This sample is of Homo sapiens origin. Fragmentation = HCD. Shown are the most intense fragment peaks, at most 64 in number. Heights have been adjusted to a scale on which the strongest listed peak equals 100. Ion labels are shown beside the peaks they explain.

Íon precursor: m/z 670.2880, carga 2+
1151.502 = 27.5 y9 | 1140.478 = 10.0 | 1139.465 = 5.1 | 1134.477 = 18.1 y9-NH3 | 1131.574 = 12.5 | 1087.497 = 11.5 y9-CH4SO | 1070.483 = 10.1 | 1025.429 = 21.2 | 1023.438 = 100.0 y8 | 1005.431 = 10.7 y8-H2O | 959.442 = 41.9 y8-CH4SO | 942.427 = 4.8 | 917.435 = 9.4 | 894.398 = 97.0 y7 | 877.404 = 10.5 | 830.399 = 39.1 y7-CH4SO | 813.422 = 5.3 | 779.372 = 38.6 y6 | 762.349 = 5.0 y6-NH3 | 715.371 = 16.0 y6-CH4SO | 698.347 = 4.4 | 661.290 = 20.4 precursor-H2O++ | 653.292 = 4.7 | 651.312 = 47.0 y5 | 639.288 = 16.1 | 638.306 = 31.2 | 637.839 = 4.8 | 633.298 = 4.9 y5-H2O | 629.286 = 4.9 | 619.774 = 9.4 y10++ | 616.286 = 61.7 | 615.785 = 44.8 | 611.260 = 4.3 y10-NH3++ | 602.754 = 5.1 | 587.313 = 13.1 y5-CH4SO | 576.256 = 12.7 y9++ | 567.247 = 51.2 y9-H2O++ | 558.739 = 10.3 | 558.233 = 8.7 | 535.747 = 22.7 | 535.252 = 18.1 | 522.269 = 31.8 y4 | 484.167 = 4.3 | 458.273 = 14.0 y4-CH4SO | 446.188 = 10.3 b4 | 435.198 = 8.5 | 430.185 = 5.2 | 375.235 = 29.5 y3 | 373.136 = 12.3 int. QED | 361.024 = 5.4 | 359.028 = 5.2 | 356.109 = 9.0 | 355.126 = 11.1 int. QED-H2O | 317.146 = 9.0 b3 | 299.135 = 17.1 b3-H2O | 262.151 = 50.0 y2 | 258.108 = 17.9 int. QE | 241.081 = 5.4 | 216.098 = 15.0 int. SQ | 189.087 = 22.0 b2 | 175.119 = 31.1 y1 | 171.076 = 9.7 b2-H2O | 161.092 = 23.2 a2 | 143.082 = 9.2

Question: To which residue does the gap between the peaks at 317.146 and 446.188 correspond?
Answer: The step is 129.042; glutamate (E) has residue mass 129.043 and matches it.

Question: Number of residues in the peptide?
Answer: Residues: 11.

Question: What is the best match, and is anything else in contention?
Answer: TSQEDQEM[Oxidation]LSR (strong)

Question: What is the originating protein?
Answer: DNA replication licensing factor MCM5 (MCM5, P33992), residues 664 to 674.

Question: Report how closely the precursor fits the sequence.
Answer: Computed m/z 670.2934, giving -8.0 ppm error.